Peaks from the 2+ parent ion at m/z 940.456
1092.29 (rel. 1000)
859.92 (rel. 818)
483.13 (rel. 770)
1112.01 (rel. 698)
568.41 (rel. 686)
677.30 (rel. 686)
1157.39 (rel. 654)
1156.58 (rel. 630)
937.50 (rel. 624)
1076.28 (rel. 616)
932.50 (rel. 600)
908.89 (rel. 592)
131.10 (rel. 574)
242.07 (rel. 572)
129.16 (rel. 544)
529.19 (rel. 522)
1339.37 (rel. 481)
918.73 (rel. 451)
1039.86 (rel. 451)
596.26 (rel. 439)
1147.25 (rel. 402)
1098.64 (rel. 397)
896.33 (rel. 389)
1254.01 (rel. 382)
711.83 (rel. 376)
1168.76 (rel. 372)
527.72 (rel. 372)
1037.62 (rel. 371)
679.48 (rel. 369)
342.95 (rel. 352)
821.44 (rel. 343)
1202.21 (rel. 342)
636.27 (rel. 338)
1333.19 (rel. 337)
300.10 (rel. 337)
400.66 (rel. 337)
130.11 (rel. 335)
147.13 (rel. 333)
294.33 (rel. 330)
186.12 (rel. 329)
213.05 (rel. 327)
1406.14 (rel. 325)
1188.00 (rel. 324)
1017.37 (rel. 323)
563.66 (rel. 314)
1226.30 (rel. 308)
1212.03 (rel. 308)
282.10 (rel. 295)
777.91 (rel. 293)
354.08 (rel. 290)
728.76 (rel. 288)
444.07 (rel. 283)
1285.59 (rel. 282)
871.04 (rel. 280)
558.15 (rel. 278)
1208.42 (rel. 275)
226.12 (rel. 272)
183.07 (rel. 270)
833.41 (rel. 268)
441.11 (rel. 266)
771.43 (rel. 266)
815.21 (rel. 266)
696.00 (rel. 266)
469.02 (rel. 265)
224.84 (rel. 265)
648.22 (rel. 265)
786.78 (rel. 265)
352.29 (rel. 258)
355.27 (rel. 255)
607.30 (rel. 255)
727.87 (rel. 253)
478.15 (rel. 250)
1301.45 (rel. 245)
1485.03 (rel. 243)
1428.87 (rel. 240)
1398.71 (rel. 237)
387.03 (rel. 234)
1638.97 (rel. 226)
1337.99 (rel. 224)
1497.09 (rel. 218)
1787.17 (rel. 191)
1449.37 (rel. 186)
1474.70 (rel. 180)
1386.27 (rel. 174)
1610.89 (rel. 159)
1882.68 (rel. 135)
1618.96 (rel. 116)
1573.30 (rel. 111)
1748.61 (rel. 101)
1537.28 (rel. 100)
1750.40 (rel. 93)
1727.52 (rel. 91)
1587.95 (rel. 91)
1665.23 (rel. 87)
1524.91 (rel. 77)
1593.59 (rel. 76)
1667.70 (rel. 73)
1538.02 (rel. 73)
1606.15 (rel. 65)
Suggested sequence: SEHELKPPFSTWM(ox)FK
Conf.: 90%
Could also be: none
PTMs: oxidation on M13
Theoretical neutral mass: 1878.8975 Da
Backbone bonds with an ion: 9 of 14
Protein: TRPM8 channel-associated factor homolog (LOC108711268, A0A1L8GZZ1)
Species: Xenopus laevis
Observed mass: 1878.897 Da
Residues the ladder does not order: S1-H3, P8-F9, S10-W12
Peak annotations: y1-H2O+ (129.16), y1+ (147.13), y2+ (294.33), b3+ (354.08), y3+ (441.11), b4+ (483.13), b5+ (596.26), y6+ (815.21), b7+ (821.44), y9+ (1156.58)

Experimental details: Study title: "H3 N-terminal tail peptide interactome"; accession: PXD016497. This one is from Xenopus laevis. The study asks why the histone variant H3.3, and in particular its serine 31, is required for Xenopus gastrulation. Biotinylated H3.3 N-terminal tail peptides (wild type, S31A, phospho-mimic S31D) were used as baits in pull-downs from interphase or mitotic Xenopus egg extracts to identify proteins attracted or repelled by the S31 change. Sample details: material: egg extract; extract: biotinylated H3.3 N-terminal tail peptide pull-down, streptavidin beads. Protease: trypsin. The instrument was Orbitrap Fusion, and the fragmentation method was HCD. Fragments were measured at unit resolution, so match them within 0.5 m/z.